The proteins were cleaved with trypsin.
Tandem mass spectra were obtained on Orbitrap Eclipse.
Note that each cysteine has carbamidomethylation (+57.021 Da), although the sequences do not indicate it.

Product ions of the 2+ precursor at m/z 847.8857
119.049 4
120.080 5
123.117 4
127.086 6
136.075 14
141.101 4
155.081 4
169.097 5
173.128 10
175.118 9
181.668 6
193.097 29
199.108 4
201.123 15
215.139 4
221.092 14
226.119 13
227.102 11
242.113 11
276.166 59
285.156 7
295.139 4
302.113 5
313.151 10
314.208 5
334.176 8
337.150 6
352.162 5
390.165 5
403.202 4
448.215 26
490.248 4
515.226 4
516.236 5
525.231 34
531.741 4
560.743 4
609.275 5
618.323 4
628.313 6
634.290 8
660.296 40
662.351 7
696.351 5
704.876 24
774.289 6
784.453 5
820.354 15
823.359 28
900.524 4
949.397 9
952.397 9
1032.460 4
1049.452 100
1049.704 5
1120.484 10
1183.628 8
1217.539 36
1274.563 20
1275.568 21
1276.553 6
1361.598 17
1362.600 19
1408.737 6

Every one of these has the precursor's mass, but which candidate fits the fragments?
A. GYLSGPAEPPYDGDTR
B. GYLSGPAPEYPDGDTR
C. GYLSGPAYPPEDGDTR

Answer: B

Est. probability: 99%
Ions assigned: internal GP-CO = 127.09; immonium Y = 136.08; internal PA-CO = 141.10; internal GP = 155.08; internal PA = 169.10; internal LS-CO = 173.13; y1 = 175.12; a2 = 193.10; internal PE-CO = 199.11; internal LS = 201.12; b2 = 221.09; internal GPA = 226.12; internal PE = 227.10; internal SGP = 242.11; y2 = 276.17; internal SGPA = 313.15; b3 = 334.18; internal PEY = 390.17; b4-H2O = 403.20; y4 = 448.22; y9 2+ = 525.23; y10 2+ = 560.74; y11 2+ = 609.28; b7-H2O = 628.31; y6 = 660.30; y7 = 823.36; y8 = 952.40; y9 = 1049.45; y10 = 1120.48; y11 = 1217.54; y12 = 1274.56; y12 M+1 = 1275.57; y13 = 1361.60; y13 M+1 = 1362.60